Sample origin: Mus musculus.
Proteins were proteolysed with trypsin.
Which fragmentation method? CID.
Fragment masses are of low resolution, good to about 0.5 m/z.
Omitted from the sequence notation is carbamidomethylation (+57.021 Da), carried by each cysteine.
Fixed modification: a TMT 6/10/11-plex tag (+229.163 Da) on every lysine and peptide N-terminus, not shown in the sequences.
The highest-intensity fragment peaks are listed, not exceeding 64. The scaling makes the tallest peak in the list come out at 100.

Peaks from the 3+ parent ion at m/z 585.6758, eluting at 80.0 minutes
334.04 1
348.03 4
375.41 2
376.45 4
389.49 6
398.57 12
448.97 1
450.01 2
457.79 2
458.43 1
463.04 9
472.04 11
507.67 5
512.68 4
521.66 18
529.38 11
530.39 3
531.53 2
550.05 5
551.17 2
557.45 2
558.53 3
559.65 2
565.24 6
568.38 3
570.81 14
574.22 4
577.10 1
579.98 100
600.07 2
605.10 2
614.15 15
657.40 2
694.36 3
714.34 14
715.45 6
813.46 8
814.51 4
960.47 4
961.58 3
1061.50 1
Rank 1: LLTHTFVGQPGLSR (confidence 0.99)
Mods: only the fixed ones
Calculated mass: 1754.0042 Da
Protein match: Mitogen-activated protein kinase kinase kinase kinase 5 (Map4k5, Q8BPM2)
Organism: Mus musculus
Order not fixed by the main ion series: L1-H4, P10-R14
Peak labels: 657.40 is y6; 714.34 is y7; 813.46 is y8; 960.47 is y9; 1061.50 is y10; 694.36 is b4; 521.66 is b7++; 550.05 is b8++; 614.15 is b9++; 529.38 is a3 or y5; 579.98 is precursor-H2O+++; 715.45 is y7 isotope; 814.51 is y8 isotope; 961.58 is y9 isotope